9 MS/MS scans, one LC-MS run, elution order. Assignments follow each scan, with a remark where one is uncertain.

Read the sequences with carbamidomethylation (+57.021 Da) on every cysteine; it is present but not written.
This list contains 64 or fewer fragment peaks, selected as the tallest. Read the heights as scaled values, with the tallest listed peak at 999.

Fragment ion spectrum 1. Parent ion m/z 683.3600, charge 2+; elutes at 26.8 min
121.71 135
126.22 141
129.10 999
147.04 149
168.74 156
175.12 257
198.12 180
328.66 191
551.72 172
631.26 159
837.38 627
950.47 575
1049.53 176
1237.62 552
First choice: KSTVLQQQYN[+0.9840]R
Conf.: toss-up
Other possibilities: KSTVLQ[+0.9840]QQYNR - long shot; KSTVLQQQ[+0.9840]YNR - long shot; KSTVLQQ[+0.9840]QYNR - long shot
Positional isomers that this scan does not fully resolve.
Neutral mass: 1364.705 Da
Fragment matches (top candidate):
175.12 y1
198.12 b2-H2O
837.38 y6
950.47 y7
1049.53 y8
1237.62 y10

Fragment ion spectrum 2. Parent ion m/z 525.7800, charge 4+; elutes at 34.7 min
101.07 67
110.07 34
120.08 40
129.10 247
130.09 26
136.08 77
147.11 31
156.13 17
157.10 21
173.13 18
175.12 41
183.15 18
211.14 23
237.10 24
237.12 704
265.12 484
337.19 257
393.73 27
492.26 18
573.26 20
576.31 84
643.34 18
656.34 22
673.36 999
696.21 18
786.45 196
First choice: LVSDTIGQRVDEIDAAIQR isolated at M+1
Conf.: toss-up
Other possibilities: LVSDTIGQ[+0.9840]RVDEIDAAIQR - long shot
Deamidation and a 13C precursor both add about 1 Da.
Neutral mass: 2099.091 Da (M+1 peak)
Fragment matches (top candidate):
101.07 imm(Q)
175.12 y1
337.19 y6++
393.73 y7++
643.34 y11++
656.34 y6-NH3
673.36 y6
786.45 y7

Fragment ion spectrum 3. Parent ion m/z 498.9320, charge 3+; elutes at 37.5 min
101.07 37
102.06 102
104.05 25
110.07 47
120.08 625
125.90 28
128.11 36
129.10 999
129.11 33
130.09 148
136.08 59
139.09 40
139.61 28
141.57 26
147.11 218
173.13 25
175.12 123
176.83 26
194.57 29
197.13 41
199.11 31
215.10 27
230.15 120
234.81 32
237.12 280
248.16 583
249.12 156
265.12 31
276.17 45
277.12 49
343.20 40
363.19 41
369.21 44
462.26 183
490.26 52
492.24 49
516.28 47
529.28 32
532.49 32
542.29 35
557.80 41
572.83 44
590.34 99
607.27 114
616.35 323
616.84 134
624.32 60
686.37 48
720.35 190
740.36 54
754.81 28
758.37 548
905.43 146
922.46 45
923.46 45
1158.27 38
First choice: [+42.0106]-IRETTDFKVDTK
Conf.: very likely
Other possibilities: none close
Matched intensity: 65% | Neutral mass: 1493.774 Da
Fragment matches:
102.06 imm(E)
120.08 imm(F)
128.11 a1
129.10 y1-H2O
129.11 imm(R)
130.09 y1-NH3
147.11 y1
215.10 internal-VD
230.15 y2-H2O
248.16 y2
276.17 internal-FK
363.19 y3
369.21 y6++
462.26 y4
490.26 internal-DFKV
492.24 internal-TDFK
542.29 b4
557.80 b9-H2O++
590.34 y5
624.32 b10++
740.36 b6-H2O
758.37 b6
905.43 b7

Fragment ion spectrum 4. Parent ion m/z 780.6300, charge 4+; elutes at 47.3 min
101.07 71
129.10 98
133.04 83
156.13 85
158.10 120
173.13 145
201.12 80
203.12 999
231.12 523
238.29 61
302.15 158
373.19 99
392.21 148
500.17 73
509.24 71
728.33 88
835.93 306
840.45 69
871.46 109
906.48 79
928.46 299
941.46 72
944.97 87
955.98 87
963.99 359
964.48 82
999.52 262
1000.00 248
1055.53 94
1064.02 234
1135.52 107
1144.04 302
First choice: MVAAATSSLCEAANASVQGHASEEKLISSAK isolated at M+1
Conf.: very likely
Other possibilities: none close
Matched intensity: 76% | Neutral mass: 3118.491 Da (M+1 peak)
Fragment matches:
101.07 imm(Q)
129.10 y1-H2O
133.04 imm(C(cam))
201.12 y2-NH3
203.12 a2
231.12 b2
302.15 b3
373.19 b4
392.21 y4
835.93 y16++
871.46 y17++
928.46 y18++
963.99 y19++
999.52 y20++
1055.53 y21-NH3++
1064.02 y21++
1135.52 y22-NH3++
1144.04 y22++

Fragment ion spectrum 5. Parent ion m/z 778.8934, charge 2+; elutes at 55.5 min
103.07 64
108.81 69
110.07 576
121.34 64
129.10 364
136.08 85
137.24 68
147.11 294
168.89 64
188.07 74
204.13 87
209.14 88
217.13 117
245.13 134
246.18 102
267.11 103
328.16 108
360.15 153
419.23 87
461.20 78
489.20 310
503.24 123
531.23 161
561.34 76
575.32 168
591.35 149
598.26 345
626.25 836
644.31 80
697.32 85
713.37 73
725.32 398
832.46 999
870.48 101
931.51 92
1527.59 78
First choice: [+26.0157]-FADEHVPGSPFTVK
Conf.: very likely
Other possibilities: none close
Matched intensity: 72% | Neutral mass: 1555.772 Da
Fragment matches:
110.07 imm(H)
129.10 y1-H2O
147.11 y1
217.13 a2
245.13 b2
246.18 y2
267.11 internal-EH
360.15 b3
461.20 a4
489.20 b4
591.35 y5
598.26 a5
626.25 b5
725.32 b6
832.46 y8

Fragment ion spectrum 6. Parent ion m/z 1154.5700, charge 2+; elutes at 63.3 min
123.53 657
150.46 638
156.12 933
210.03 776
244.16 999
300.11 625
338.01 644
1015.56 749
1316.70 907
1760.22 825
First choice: AATSEEPTGFSVDSNLLGSLSPK isolated at M+1
Conf.: toss-up
Other possibilities: none close
Neutral mass: 2307.125 Da (M+1 peak)
Fragment matches:
244.16 y2
1316.70 y13

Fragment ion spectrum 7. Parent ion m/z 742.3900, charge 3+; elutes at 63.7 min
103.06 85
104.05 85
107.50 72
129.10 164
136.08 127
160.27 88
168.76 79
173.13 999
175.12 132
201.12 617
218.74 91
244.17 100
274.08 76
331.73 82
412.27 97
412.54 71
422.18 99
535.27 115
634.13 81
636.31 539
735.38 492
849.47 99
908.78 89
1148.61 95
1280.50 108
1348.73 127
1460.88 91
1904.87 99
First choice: TVMVDDSKTVGELLVTICSR isolated at M+2
Conf.: very likely
Other possibilities: none close
Matched intensity: 62% | Neutral mass: 2224.148 Da (M+2 peak)
Fragment matches:
104.05 imm(M)
173.13 a2
175.12 y1
201.12 b2
422.18 y3
535.27 y4
636.31 y5
735.38 y6

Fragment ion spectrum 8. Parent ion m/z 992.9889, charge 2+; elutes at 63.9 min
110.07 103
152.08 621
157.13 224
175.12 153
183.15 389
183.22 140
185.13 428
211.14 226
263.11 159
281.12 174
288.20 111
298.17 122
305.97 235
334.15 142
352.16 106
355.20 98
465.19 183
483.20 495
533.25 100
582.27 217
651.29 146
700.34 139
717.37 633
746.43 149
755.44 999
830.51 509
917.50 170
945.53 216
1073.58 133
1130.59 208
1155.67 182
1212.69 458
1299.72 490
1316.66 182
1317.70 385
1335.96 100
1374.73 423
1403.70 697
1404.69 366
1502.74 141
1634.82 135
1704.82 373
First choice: [+42.0106]-HTAMVSWGGVSIPNSPFR
Conf.: likely
Other possibilities: none close
Neutral mass: 1983.963 Da
Fragment matches:
110.07 imm(H)
152.08 a1
175.12 y1
183.15 internal-IP-CO
211.14 internal-IP
263.11 b2-H2O
281.12 b2
298.17 internal-SIP
334.15 b3-H2O
352.16 b3
465.19 b4-H2O
483.20 b4
582.27 b5
651.29 b6-H2O
700.34 y6-NH3
717.37 y6
917.50 y8
1073.58 y10
1130.59 y11
1316.66 y12
1403.70 y13
1704.82 y16

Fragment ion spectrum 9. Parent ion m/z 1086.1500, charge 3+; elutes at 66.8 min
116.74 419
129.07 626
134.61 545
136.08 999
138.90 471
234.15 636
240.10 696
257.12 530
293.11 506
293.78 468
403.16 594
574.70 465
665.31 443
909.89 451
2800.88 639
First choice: QQYEQCMDLQLFYRDTEQVDNWMSK isolated at M+1
Conf.: toss-up
Other possibilities: none close
Neutral mass: 3255.428 Da (M+1 peak)
Fragment matches:
136.08 imm(Y)
234.15 y2
240.10 b2-NH3
257.12 b2
293.11 internal-YE
403.16 b3-NH3
665.31 y5
909.89 y14++

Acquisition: The sample is from Homo sapiens. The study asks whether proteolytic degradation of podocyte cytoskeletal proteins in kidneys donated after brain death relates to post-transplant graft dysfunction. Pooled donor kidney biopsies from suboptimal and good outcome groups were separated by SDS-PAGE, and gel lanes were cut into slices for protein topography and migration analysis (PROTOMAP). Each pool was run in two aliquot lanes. The sample: run type: fraction series; material: kidney cortex biopsy, pooled; fraction: gel slice 04. Proteins were subjected to digestion with trypsin. Instrument for these spectra: Q Exactive HF.